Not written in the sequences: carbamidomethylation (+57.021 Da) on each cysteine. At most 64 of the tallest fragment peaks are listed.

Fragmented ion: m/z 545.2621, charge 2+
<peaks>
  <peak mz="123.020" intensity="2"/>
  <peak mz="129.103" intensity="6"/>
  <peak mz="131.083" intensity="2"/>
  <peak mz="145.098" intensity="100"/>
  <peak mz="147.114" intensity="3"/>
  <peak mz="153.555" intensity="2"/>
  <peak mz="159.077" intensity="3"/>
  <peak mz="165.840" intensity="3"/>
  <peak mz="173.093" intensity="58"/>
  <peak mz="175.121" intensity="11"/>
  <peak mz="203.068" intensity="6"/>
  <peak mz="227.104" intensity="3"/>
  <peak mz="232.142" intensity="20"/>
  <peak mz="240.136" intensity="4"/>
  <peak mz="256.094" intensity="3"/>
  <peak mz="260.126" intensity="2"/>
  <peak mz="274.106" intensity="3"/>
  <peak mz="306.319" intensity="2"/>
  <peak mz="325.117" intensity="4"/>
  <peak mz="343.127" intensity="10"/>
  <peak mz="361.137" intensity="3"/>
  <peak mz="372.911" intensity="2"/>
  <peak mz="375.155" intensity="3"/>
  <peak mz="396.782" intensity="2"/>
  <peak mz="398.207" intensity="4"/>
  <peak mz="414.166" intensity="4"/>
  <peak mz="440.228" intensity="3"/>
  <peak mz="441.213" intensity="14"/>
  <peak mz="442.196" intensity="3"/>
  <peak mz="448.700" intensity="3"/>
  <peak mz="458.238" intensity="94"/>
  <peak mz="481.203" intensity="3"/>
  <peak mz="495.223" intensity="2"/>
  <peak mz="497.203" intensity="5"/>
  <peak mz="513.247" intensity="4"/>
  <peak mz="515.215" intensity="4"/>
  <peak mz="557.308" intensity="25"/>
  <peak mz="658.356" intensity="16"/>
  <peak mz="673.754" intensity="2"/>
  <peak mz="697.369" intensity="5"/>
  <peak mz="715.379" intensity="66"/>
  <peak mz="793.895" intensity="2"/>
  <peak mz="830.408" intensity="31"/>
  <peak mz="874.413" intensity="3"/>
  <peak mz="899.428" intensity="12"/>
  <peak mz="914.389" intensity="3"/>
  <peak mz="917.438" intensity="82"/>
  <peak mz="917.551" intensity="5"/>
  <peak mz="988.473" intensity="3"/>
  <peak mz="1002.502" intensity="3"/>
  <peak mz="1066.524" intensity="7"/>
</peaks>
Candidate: TASDGTVPEGR
Reliability: confident, 99%
Modified residues: none | Precursor error: -0.2 ppm | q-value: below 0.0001 | Source protein: Tuberin (LOC113508080, A0A7E5X383) | Position in protein: 1470-1480 | Organism: Trichoplusia ni
Peak labels: 131.083 internal-AS-CO | 145.098 a2 | 159.077 internal-AS | 173.093 b2 | 175.121 y1 | 203.068 internal-SD | 227.104 internal-PE | 232.142 y2 | 256.094 internal-ASD-H2O | 260.126 b3 | 274.106 internal-ASD | 361.137 internal-SDGT | 375.155 b4 | 414.166 b5-H2O | 440.228 y4-H2O | 441.213 y4-NH3 | 458.238 y4 | 515.215 b6-H2O | 557.308 y5 | 658.356 y6 | 697.369 y7-H2O | 715.379 y7 | 830.408 y8 | 899.428 y9-H2O | 917.438 y9 | 988.473 y10

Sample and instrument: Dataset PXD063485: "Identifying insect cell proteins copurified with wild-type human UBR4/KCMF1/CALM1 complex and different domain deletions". Sample origin: Trichoplusia ni. Experimental condition: strain: High Five cells; material: purified recombinant human UBR4/KCMF1/CALM1 complex with copurified insect proteins; extract: HisTrap affinity and size-exclusion purification. The peptides come from proteins digested with trypsin. Spectra were acquired by HCD fragmentation; the instrument was Orbitrap Exploris 480.